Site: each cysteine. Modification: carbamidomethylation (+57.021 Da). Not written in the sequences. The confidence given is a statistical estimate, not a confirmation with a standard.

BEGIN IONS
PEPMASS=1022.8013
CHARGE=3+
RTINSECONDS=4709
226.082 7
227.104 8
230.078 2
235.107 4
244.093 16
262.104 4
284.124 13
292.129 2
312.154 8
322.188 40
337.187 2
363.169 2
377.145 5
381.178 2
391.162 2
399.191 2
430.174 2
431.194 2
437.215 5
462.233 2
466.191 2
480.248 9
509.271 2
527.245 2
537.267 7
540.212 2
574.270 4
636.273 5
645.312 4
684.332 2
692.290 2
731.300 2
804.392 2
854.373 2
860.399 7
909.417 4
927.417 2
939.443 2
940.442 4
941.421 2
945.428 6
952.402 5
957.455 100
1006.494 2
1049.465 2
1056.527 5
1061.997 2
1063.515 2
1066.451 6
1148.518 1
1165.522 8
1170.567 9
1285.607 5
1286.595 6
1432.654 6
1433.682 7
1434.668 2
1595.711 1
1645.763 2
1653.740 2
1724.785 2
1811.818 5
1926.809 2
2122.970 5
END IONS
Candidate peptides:
* SSSFGPEGPVPVDSAGYFDNVPGGTAHDFR, probability 99%
PTMs: none
Calculated mass: 3065.3791 Da
Error: +1.0 ppm
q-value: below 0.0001
Marked peaks: internal PE = 227.104, internal DN = 230.078, internal SF = 235.107, b3-H2O = 244.093, b3 = 262.104, internal GPE = 284.124, internal SFG = 292.129, internal PVD = 312.154, y2 = 322.188, internal FDN = 377.145, internal PEGP = 381.178, b4-H2O = 391.162, internal PVDS = 399.191, internal FGPE = 431.194, y3 = 437.215, b5 = 466.191, internal PEGPV = 480.248, internal PVDSAG = 527.245, internal YFDN = 540.212, y4 = 574.270, y5 = 645.312, b7 = 692.290, b8-H2O = 731.300, y8 = 860.399, b10-H2O = 927.417, y9-H2O = 939.443, y9-NH3 = 940.442, b10 = 945.428, y9 = 957.455, y10 = 1056.527, y11 = 1170.567, y12 = 1285.607, y13 = 1432.654, y14 = 1595.711

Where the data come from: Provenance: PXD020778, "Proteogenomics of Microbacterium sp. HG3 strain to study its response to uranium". Sample source (organism): Microbacterium sp. enzyme=trypsin. Run on Q Exactive HF.